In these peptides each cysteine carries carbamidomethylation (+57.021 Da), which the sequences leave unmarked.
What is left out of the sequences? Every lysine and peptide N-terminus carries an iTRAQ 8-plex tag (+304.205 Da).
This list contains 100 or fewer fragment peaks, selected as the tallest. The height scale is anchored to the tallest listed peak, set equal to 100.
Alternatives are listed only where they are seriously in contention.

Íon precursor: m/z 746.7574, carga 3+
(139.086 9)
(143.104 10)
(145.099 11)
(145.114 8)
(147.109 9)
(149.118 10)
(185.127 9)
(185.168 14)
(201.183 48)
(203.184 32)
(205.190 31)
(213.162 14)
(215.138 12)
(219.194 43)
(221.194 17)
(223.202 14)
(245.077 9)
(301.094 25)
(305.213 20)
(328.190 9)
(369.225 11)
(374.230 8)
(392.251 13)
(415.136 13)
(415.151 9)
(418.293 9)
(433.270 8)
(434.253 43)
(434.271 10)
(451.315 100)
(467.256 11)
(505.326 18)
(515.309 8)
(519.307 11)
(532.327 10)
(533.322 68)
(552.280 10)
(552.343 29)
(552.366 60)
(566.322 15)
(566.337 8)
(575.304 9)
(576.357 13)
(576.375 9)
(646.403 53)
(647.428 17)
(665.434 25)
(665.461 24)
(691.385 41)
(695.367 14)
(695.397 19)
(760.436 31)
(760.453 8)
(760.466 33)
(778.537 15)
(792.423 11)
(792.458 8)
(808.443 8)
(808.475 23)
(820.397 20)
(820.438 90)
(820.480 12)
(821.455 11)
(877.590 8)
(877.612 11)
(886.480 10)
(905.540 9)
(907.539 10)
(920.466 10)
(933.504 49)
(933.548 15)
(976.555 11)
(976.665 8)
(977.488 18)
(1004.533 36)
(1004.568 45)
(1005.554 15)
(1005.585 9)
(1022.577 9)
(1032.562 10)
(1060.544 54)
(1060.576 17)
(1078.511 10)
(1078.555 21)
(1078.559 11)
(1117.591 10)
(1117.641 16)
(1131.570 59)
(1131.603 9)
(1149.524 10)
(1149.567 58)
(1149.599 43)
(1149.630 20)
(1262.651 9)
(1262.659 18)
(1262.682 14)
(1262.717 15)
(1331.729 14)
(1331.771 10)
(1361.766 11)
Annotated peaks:
intact tag: 305.213
b_1: 392.251
y_1: 451.315
b_2: 505.326
y_2: 566.337
b_3: 576.357
b_4: 691.385
y_3: 695.397
y_4: 808.475
b_5: 820.438
y_5: 907.539
b_6: 933.504
a_7: 976.555
b_7: 1004.568
y_6-NH3: 1005.554
y_6: 1022.577
b_8: 1117.641
b_10: 1331.729
Top candidate: SLADELALVDVLEDK, 99%
Monoisotopic mass: 2237.2616 Da; Precursor mass error: -5.0 ppm; Order not fixed by the main ion series: none

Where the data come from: Sampled organism(s): Felis catus. The sample: time: 7 days post-infection. enzyme=trypsin. Run on TripleTOF 5600.